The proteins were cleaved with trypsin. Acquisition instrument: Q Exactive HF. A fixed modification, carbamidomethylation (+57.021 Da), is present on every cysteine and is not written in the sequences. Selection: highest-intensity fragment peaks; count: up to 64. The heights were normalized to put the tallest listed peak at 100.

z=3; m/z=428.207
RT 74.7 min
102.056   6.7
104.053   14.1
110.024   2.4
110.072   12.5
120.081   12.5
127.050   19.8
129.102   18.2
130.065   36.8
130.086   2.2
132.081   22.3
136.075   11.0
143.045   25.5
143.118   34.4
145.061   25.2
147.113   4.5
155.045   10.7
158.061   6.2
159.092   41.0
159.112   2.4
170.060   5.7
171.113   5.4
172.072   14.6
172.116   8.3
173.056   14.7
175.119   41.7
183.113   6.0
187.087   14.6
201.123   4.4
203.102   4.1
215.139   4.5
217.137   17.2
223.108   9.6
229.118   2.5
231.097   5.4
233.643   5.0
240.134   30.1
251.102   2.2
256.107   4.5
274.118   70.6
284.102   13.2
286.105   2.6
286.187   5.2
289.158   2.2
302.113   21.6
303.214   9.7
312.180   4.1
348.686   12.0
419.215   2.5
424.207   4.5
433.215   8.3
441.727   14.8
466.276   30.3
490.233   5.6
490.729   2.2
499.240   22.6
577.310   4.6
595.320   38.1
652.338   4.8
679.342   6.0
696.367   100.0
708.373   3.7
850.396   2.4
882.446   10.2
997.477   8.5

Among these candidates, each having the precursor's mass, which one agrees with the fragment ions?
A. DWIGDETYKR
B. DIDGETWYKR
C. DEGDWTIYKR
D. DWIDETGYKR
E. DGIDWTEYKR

Answer E: DGIDWTEYKR. Matches (b and y ions) = 7 for A, 7 for B, 4 for C, 5 for D and 12 for E.

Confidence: 99%
Explained peaks: y(1) = 175.119 | y(2) = 303.214 | y(3) = 466.276 | y(3)(2+) = 233.643 | y(4) = 595.320 | y(5) = 696.367 | y(5)(2+) = 348.686 | y(6) = 882.446 | y(6)(2+) = 441.727 | y(7) = 997.477 | y(7)(2+) = 499.240 | b(2) = 173.056 | y(2)-17 = 286.187 | y(4)-18 = 577.310 | y(4)-18(2+) = 289.158 | y(5)-17 = 679.342 | y(6)-17(2+) = 433.215 | y(7)-18(2+) = 490.233 | y(7)-17(2+) = 490.729 | b(2)-18 = 155.045 | a(2) = 145.061 | GI-28 internal = 143.118 | GI internal = 171.113 | ID-28 internal = 201.123 | TE-28 internal = 203.102 | ID internal = 229.118 | TE internal = 231.097 | DW-28 internal = 274.118 | DW internal = 302.113 | Imm-E = 102.056 | Imm-Y = 136.075 | Imm-W = 159.092